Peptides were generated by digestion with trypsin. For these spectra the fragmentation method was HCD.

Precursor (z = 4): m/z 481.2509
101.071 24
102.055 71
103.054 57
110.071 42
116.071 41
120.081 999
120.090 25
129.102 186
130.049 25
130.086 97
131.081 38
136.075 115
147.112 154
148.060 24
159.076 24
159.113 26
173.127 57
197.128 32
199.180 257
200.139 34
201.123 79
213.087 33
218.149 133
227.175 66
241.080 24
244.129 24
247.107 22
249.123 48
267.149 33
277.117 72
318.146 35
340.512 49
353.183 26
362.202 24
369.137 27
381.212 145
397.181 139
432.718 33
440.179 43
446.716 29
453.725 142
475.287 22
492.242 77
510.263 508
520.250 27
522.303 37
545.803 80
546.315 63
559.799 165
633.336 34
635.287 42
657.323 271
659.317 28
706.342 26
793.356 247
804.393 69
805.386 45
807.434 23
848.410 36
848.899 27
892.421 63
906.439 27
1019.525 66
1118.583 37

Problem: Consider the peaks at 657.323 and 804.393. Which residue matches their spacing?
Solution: A residue mass of 147.068, that of phenylalanine (F), matches the observed gap of 147.070.

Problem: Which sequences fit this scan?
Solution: IISAHREPDVFFEYAK
Confidence in the match: 99%

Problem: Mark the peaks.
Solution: immonium E (102.055), immonium H (110.071), immonium F (120.081), y1-H2O+ (129.102), y1-NH3+ (130.086), internal-SA-CO (131.081), immonium Y (136.075), y1+ (147.112), internal-SA (159.076), a2+ (199.180), y2-H2O+ (200.139), y2-NH3+ (201.123), internal-PD (213.087), y2+ (218.149), b2+ (227.175), internal-FE-CO (249.123), internal-FE (277.117), b9+++ (340.512), y3+ (381.212), internal-FEY (440.179), y4-H2O+ (492.242), b5+ (522.303), b10++ (559.799), b11++ (633.336), y5+ (657.323), y6+ (804.393), y14++ (848.410), b9+ (1019.525), b10+ (1118.583)

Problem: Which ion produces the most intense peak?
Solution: m/z 120.081 is due to immonium F, that is, the immonium ion of phenylalanine.